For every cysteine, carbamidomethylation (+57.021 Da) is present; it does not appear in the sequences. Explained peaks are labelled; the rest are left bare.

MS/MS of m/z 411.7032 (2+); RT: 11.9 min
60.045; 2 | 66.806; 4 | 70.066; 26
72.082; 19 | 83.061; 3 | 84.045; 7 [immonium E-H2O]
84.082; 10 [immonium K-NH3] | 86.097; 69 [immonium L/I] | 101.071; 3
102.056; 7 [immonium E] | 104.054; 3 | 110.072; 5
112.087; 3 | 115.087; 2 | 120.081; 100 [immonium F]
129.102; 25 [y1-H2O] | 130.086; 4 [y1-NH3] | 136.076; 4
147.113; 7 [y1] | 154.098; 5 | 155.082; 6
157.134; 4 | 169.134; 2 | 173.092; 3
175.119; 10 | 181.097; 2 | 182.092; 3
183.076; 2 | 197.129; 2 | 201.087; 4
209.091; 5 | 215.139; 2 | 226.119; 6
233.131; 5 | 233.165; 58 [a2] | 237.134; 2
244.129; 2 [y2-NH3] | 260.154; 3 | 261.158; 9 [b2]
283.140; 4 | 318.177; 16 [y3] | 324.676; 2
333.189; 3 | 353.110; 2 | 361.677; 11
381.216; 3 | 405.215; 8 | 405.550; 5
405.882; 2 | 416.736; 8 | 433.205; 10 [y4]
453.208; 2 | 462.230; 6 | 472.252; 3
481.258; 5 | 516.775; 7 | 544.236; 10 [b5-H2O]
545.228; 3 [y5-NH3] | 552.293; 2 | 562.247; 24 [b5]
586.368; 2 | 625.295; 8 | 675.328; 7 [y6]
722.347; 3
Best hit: FIEDGNK
Match confidence: firm, 99%
PTMs: none
Calculated monoisotopic mass: 821.3919 Da
Matched intensity: 62%
Bond coverage: 6 of 6
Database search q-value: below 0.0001
Organism: Myxococcus xanthus
Stretches of unproven order: none

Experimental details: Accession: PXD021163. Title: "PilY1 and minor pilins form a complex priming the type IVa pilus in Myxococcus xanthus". The sample under study is from Myxococcus xanthus DK 1622. Protease for the digest: trypsin. The instrument used was Q Exactive.